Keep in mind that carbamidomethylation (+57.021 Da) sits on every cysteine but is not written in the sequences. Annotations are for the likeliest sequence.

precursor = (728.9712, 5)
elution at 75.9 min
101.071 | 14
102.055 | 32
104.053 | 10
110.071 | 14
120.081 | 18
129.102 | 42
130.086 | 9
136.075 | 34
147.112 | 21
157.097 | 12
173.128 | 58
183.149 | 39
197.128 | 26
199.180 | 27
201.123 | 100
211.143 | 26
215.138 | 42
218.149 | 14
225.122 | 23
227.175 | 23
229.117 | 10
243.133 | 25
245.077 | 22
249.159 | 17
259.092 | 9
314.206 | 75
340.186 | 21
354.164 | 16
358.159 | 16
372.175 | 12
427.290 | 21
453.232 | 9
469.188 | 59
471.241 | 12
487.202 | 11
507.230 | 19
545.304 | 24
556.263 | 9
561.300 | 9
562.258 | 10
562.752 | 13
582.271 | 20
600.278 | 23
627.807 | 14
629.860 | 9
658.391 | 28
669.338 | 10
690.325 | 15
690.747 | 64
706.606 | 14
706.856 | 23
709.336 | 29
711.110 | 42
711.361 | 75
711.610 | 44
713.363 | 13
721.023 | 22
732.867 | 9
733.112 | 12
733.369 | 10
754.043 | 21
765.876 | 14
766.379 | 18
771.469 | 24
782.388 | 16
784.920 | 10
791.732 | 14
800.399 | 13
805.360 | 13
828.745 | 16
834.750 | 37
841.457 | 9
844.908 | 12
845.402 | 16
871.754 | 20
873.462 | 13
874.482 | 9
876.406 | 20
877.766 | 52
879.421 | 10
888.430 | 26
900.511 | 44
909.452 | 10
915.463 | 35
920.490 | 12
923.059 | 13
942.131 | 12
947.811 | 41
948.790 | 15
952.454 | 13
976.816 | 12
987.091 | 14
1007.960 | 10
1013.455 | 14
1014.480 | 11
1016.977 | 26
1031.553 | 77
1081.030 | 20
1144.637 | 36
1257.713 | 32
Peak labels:
- y1, 147.112
- y4, 561.300
- y6, 805.360
- y7, 876.406
- y8, 1013.455
- y8 2+, 507.230
- y10 2+, 627.807
- y11 2+, 709.336
- y12 2+, 765.876
- y14 2+, 844.908
- y15 2+, 888.430
- y16 2+, 952.454
- y17 2+, 1016.977
- y18 2+, 1081.030
- y18 3+, 721.023
- y19 3+, 754.043
- y20 3+, 791.732
- y21 3+, 834.750
- y22 3+, 877.766
- y23 3+, 915.463
- y24 3+, 947.811
- y25 3+, 976.816
- b2, 243.133
- b3, 372.175
- b4, 487.202
- b5, 600.278
- b6, 713.363
- b7, 800.399
- y1-H2O, 129.102
- y1-NH3, 130.086
- y9-H2O 2+, 562.258
- y9-NH3 2+, 562.752
- y15-H2O 2+, 879.421
- y17-H2O 2+, 1007.960
- b2-H2O, 225.122
- b3-H2O, 354.164
- b4-H2O, 469.188
- b5-H2O, 582.271
- b7-H2O, 782.388
- a1, 102.055
- a2, 215.138
- internal LLS, 314.206
- internal PLE, 340.186
- internal LED, 358.159
- internal LEDL, 471.241
- imm(Q), 101.071
- imm(H), 110.071
- imm(Y), 136.075
- y12 2+ 13C, 766.379
- y14 2+ 13C, 845.402
Best hit: ELEDLLSPLEELVKEQSGTIYLQHADEEREK - 99%
Mods: none; Molecular formula: C158H254N40O58; Precursor mass error: +1.1 ppm; Intensity explained: 48%; Bond coverage: 24 of 30; From protein: Nuclear pore glycoprotein p62 (NUP62, P37198); Position in protein: 402-432; Measured neutral mass: 3639.820 Da; Order taken from the database: E1-L2, G18-T19, L22-Q23, D26-E27, E28-E30

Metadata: This sample is of Homo sapiens origin. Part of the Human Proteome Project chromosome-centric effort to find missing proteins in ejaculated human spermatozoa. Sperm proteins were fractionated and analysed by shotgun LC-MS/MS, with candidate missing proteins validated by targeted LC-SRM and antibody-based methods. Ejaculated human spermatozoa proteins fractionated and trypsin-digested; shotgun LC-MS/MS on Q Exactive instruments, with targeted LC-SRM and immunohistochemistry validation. Sample details: material: ejaculated spermatozoa. Proteins were subjected to digestion with trypsin. The fragmentation method was HCD.